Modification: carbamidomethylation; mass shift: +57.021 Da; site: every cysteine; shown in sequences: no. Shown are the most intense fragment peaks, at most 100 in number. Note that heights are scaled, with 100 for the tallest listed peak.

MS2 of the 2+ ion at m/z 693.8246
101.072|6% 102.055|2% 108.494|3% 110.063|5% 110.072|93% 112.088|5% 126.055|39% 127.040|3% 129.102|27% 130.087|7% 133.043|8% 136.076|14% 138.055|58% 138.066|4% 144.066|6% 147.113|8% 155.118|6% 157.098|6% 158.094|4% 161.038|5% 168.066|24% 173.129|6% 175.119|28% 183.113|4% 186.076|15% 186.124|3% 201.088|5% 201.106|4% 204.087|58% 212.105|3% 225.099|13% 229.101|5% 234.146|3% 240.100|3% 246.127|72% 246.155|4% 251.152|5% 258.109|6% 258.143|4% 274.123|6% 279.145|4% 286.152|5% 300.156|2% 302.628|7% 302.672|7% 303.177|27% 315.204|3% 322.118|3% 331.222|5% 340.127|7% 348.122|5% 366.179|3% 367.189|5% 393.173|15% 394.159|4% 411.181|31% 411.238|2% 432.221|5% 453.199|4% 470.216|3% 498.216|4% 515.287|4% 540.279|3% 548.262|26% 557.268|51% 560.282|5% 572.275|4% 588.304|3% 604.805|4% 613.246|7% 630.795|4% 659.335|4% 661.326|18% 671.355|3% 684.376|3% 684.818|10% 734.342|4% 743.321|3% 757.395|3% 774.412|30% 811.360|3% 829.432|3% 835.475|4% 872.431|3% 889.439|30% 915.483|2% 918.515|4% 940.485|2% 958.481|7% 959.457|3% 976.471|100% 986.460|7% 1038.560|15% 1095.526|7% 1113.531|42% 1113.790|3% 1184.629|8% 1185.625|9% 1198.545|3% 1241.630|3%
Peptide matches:
1) CIHSDLTQEQR, probability 99%
Modified residues: only the fixed ones; Calculated mass: 1385.6358 Da; Precursor error: -0.8 ppm; Bond coverage: 9 of 10; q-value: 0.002; Protein match: RNA helicase (EmuJ_000150000, A0A087VZF6); Organism: Echinococcus multilocularis; Measured neutral mass: 1385.635 Da; Order not fixed by the main ion series: C1-I2
Peaks accounted for: {"175.119": "y1", "303.177": "y2", "432.221": "y3", "560.282": "y4", "661.326": "y5", "774.412": "y6", "889.439": "y7", "976.471": "y8", "1113.531": "y9", "557.268": "y9++", "274.123": "b2", "411.181": "b3", "498.216": "b4", "613.246": "b5", "158.094": "y1-NH3", "286.152": "y2-NH3", "1095.526": "y9-H2O", "548.262": "y9-H2O++", "604.805": "y10-H2O++", "393.173": "b3-H2O", "133.043": "a1", "246.127": "a2", "470.216": "a4", "684.818": "precursor-H2O++", "225.099": "internal HS", "240.100": "internal QE-H2O", "251.152": "internal IH", "258.109": "internal QE", "322.118": "internal HSD-H2O", "340.127": "internal HSD", "101.072": "Imm-Q", "102.055": "Imm-E", "110.072": "Imm-H", "112.088": "Imm-R-NH3"}

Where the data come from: The sample originates from Echinococcus multilocularis. The study characterises the proteome of in vitro grown Echinococcus multilocularis metacestodes, comparing vesicle tissue, vesicle fluid and conditioned culture medium, plus vesicle fluid from infected mice, and uses targeted proteomics to follow uptake of HA-tagged antigen B subunits. Recorded for this sample: material: metacestode vesicle tissue; method: nanoLC C18, Q Exactive, data-dependent label-free. Protease: trypsin. Peptides were fragmented with HCD.